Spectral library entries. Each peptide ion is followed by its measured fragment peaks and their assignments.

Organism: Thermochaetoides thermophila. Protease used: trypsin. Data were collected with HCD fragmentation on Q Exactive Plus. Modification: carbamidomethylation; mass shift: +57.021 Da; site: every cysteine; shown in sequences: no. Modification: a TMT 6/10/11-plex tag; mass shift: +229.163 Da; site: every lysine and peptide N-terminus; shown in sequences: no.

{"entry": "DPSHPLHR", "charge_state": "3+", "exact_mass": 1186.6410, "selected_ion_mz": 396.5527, "peaks": {"110.071": [100, "imm H"], "112.087": [4, "imm R-NH3"], "116.070": 2, "143.117": 4, "149.556": 7, "158.092": [5, "y1-NH3"], "173.149": 3, "173.470": 2, "175.118": [31, "y1"], "183.149": 8, "230.169": [18, "cleaved tag"], "235.118": [2, "internal HP"], "248.180": 35, "251.149": [4, "internal LH"], "252.145": 6, "261.660": [11, "y4²⁺"], "273.211": 7, "289.161": 4, "295.150": [8, "y2-NH3"], "312.177": [19, "y2"], "317.201": [5, "a1"], "319.675": 4, "330.190": [3, "y5²⁺"], "345.196": [47, "b1"], "348.202": [4, "internal HPL"], "367.228": 4, "376.275": 5, "408.234": [3, "y3-NH3"], "425.261": [23, "y3"], "442.248": [10, "b2"], "499.270": 3, "501.286": [27, "a3"], "505.287": [7, "y4-NH3"], "511.270": [16, "b3-H2O"], "521.793": 2, "522.313": [67, "y4"], "522.783": 3, "529.280": [55, "b3"], "638.344": [11, "a4"], "666.339": [7, "b4"]}}
How sure: secure

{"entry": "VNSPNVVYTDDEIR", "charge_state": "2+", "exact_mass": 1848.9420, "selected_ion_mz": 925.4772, "peaks": {"102.830": 13, "102.886": 15, "173.464": 29, "175.118": [53, "y1"], "230.169": [100, "cleaved tag"], "248.180": 30, "288.202": [57, "y2"], "301.242": [47, "a1"], "311.170": [9, "internal PNV"], "329.237": [48, "b1"], "415.285": [9, "a2"], "417.244": [52, "y3"], "443.280": [48, "b2"], "502.318": [40, "a3"], "530.312": [62, "b3"], "532.271": [69, "y4"], "741.407": [35, "b5"], "748.345": [11, "y6"], "763.499": 11, "812.480": [20, "a6"], "840.475": [62, "b6"], "910.471": 15, "911.407": [31, "y7"], "916.471": [17, "parent-H2O²⁺"], "916.964": [56, "parent-NH3²⁺"], "939.543": [56, "b7"], "1010.478": [31, "y8"], "1102.604": [24, "b8"], "1109.542": [10, "y9"], "1318.685": [26, "b10"], "1320.640": [64, "y11"], "1407.670": [22, "y12"], "1433.702": [22, "b11"], "1504.690": [10, "y13-NH3"], "1521.712": [65, "y13"], "1562.751": [19, "b12"], "1620.779": 10, "1691.800": 16, "1692.816": 42, "1695.823": 22}}
How sure: secure

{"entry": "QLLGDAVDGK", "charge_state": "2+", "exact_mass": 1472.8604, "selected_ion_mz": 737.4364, "peaks": {"173.462": 13, "173.472": 17, "230.170": [85, "cleaved tag"], "248.180": 23, "330.233": [14, "a1"], "358.228": [60, "b1"], "376.274": [23, "y1"], "433.296": [100, "y2"], "471.311": [51, "b2"], "501.322": 14, "548.322": [22, "y3"], "572.359": 40, "584.396": [44, "b3"], "590.324": 14, "647.392": [12, "y4"], "685.444": 32, "718.428": [53, "y5"], "728.876": 55, "756.443": [70, "b5"], "802.404": 11, "814.489": 15, "827.481": [20, "b6"], "833.451": [11, "y6"], "859.424": 22, "860.426": 22, "890.476": [61, "y7"], "902.520": 12, "926.552": [13, "b7"], "1003.559": [40, "y8"], "1019.458": 15, "1020.455": 23, "1041.576": [66, "b8"], "1090.488": 11, "1091.498": 15, "1116.641": [38, "y9"], "1244.716": 12, "1316.748": 24, "1317.753": 36, "1318.753": 68, "1319.752": 85}}
How sure: secure

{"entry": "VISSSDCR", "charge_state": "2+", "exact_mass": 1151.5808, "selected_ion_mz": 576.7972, "peaks": {"133.043": [4, "imm C(cam)"], "158.092": [4, "y1-NH3"], "173.467": 9, "175.118": [10, "y1"], "230.170": [19, "cleaved tag"], "248.180": 8, "301.243": [9, "a1"], "318.122": [7, "y2-NH3"], "329.237": [20, "b1"], "335.148": [100, "y2"], "355.069": 2, "376.274": 2, "442.321": [10, "b2"], "529.354": [5, "b3"], "531.294": 3, "544.307": 3, "562.357": 3, "562.690": 3, "565.026": 3, "565.277": 2, "565.528": 4, "565.783": 3, "567.791": [4, "parent-H2O²⁺"], "616.385": [5, "b4"], "631.294": 3, "703.419": [4, "b5"], "711.272": [8, "y6"], "746.458": 4, "800.434": [4, "b6-H2O"], "817.441": 4, "818.444": [83, "b6"], "823.441": 3, "824.357": [17, "y7"], "923.423": 8, "978.461": 3, "980.450": 2, "994.458": 4, "995.461": 16, "997.469": 24, "998.468": 24}}
How sure: secure

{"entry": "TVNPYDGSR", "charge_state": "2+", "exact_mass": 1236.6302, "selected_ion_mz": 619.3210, "peaks": {"110.071": 18, "120.080": 15, "158.092": [12, "y1-NH3"], "173.471": 14, "175.119": [33, "y1"], "213.636": 27, "227.634": 28, "230.170": [53, "cleaved tag"], "248.180": 74, "269.152": 23, "301.150": 51, "317.201": 13, "319.171": [100, "y3"], "331.216": [21, "b1"], "336.669": 29, "426.265": 12, "430.285": [16, "b2"], "454.260": 63, "512.302": 16, "528.289": 21, "544.327": [55, "b3"], "586.866": 11, "587.863": 60, "599.324": 34, "610.316": [11, "parent-H2O²⁺"], "610.811": [15, "parent-NH3²⁺"], "639.874": 12, "694.314": [17, "y6"], "729.894": 15, "730.399": 18, "794.414": 15, "794.916": 22, "808.357": [16, "y7"], "867.949": 14, "868.451": 18, "907.424": [17, "y8"], "919.472": [70, "b6"], "1008.470": 15, "1080.504": 41, "1083.514": 50}}
How sure: secure